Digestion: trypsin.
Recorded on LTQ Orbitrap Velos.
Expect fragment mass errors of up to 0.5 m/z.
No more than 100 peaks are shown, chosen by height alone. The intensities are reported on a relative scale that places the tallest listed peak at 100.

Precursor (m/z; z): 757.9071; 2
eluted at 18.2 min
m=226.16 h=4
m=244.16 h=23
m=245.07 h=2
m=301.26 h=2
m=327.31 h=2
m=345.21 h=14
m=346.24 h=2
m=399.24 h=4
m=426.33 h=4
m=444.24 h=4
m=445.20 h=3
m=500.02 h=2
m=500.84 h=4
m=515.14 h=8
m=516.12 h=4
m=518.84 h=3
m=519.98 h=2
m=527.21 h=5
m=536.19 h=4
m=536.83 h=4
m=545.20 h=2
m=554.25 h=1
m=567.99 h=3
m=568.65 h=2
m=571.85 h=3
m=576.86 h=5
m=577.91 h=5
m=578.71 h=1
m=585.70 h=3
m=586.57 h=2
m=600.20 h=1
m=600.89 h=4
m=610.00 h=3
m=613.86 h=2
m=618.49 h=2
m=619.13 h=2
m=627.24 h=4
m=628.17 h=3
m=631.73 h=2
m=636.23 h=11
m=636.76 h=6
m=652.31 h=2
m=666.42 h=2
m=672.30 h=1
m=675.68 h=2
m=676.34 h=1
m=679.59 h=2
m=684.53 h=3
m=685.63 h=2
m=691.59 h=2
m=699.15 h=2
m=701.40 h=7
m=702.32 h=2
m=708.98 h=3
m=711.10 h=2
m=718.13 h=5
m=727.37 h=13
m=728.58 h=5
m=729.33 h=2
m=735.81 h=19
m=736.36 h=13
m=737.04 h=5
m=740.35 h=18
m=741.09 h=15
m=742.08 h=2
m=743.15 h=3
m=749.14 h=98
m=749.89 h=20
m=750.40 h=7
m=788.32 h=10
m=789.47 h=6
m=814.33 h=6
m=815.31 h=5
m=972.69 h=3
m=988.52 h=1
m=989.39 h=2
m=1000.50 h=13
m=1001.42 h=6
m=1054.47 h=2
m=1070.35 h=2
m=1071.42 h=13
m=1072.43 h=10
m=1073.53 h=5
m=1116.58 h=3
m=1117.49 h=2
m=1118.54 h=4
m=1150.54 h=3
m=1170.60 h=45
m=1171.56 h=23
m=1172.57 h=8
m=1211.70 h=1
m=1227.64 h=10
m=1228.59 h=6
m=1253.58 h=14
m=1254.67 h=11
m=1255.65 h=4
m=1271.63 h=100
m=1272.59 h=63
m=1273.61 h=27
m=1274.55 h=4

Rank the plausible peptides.
ANGRQTVSWAVTPK
Probability: 99%

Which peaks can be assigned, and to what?
244.16 y2, 345.21 y3, 444.24 y4, 701.40 y6, 788.32 y7, 1116.58 y10, 399.24 b4, 527.21 b5, 727.37 b7, 814.33 b8, 1000.50 b9, 1071.42 b10, 1170.60 b11, 1271.63 b12, 426.33 y4-H2O, 1253.58 b12-H2O, 749.14 p-H2O²⁺, 702.32 y6 iso1, 789.47 y7 iso1, 1001.42 b9 iso1, 1072.43 b10 iso1, 1117.49 y10 iso1, 1171.56 b11 iso1, 1254.67 b12-H2O iso1